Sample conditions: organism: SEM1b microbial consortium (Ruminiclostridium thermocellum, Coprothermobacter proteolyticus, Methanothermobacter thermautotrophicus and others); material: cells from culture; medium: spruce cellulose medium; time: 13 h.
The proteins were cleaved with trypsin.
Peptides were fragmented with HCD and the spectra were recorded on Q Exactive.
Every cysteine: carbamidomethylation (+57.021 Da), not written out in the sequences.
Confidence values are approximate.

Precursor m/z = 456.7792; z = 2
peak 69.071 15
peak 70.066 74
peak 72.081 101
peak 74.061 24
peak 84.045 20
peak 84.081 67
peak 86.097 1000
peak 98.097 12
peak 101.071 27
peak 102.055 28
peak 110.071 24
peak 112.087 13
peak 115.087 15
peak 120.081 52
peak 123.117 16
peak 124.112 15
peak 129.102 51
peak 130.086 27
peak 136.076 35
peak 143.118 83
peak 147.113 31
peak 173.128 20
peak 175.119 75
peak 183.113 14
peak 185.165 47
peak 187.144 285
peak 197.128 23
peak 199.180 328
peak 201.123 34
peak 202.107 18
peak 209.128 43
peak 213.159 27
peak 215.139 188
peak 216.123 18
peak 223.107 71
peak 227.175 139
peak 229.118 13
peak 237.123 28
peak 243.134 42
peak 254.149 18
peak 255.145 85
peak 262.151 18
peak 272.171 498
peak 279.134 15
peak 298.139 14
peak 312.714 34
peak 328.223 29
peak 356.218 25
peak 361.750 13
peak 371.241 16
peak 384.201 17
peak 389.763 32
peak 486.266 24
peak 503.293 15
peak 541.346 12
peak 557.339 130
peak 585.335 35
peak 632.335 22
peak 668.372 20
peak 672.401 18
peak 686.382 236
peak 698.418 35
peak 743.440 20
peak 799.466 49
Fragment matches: 175.119 y1; 272.171 y2; 486.266 y4; 585.335 y5; 698.418 y6; 215.139 b2; 328.223 b3; 255.145 y2-NH3; 197.128 b2-H2O; 74.061 a1; 187.144 a2; 185.165 int IV-CO; 199.180 int LI-CO; 213.159 int IV; 227.175 int LI; 70.066 immonium P; 72.081 immonium V; 86.097 immonium L/I; 112.087 immonium R-NH3
Top candidate: TLIVVDPR - very high
Precursor mass error: -0.2 ppm | Explained intensity: 66% | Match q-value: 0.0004 | Measured neutral mass: 911.544 Da | Residues whose order the peaks leave open: T1-L2, V5-D6